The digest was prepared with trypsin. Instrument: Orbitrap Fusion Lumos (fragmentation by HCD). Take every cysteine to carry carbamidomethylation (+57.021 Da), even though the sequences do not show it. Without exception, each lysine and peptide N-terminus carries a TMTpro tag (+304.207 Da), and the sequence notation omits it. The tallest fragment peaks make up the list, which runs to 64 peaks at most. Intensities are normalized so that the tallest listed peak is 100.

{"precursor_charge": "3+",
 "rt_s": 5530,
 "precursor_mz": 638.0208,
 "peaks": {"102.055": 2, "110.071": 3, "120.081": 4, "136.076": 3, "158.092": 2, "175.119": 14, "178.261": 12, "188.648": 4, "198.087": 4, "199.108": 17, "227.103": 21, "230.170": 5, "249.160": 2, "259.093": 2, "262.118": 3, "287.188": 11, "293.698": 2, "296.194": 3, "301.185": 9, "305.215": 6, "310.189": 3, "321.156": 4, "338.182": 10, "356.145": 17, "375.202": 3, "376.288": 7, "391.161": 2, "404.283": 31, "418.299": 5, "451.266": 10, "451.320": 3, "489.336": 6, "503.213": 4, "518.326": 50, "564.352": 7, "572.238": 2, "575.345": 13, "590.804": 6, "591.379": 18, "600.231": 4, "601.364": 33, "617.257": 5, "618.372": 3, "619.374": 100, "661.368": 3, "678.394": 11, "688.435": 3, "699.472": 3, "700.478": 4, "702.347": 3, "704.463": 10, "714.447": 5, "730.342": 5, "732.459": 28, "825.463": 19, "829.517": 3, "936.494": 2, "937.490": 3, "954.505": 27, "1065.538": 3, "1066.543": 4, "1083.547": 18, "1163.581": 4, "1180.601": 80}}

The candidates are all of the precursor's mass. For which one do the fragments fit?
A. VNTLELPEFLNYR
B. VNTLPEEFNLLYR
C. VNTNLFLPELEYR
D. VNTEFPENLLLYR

The peptide is VNTLPEEFNLLYR (B).

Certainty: near certain
Labelled peaks: 175.119 -> y1, 338.182 -> y2, 451.266 -> y3, 564.352 -> y4, 678.394 -> y5, 825.463 -> y6, 954.505 -> y7, 1083.547 -> y8, 1180.601 -> y9, 590.804 -> y9²⁺, 404.283 -> b1, 518.326 -> b2, 619.374 -> b3, 732.459 -> b4, 829.517 -> b5, 158.092 -> y1-NH3, 321.156 -> y2-NH3, 661.368 -> y5-NH3, 936.494 -> y7-H2O, 1065.538 -> y8-H2O, 1163.581 -> y9-NH3, 601.364 -> b3-H2O, 714.447 -> b4-H2O, 376.288 -> a1, 591.379 -> a3, 704.463 -> a4, 199.108 -> internal PE-CO, 227.103 -> internal PE, 259.093 -> internal EE, 262.118 -> internal FN, 356.145 -> internal PEE, 375.202 -> internal FNL, 391.161 -> internal EFN, 503.213 -> internal PEEF, 617.257 -> internal PEEFN, 730.342 -> internal PEEFNL, 102.055 -> immonium E, 120.081 -> immonium F, 136.076 -> immonium Y, 305.215 -> whole tag, 937.490 -> y7-H2O 13C, 1066.543 -> y8-H2O 13C